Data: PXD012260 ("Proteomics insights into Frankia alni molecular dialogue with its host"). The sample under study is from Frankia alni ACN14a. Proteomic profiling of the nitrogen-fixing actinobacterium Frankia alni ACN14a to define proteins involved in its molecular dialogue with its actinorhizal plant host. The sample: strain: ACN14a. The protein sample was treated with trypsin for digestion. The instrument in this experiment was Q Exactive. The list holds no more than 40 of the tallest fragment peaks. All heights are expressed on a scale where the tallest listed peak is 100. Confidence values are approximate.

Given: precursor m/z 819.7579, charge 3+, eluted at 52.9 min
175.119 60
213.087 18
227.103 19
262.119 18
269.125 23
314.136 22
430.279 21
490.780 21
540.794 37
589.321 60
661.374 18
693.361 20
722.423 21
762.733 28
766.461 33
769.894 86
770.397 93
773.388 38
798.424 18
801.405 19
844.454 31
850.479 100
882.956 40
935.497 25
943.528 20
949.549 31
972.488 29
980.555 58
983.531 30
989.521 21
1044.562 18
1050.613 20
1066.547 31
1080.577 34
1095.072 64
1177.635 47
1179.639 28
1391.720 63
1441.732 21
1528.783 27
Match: GGGPPDLVHVHPDETVGAAISYLR - probable
Precursor error: +2.9 ppm
Explained intensity: 38%
Cleavages seen: 10 of 23
Protein match: Cystathionine beta-synthase (cysM, Q0RSK9)
Protein's organism: Frankia alni
Neutral mass: 2456.252 Da
Peak annotations: {"y1 +R": 175.119, "y6": 722.423, "y8 +GA": 850.479, "y9 +V": 949.549, "y11 +ET": 1179.639, "y13 +PD": 1391.720, "y14 +H": 1528.783, "y16^2 +HV": 882.956, "y20^2": 1095.072, "y21^3 +P": 762.733, "b4": 269.125, "b8": 693.361, "b11 +HVH": 1066.547}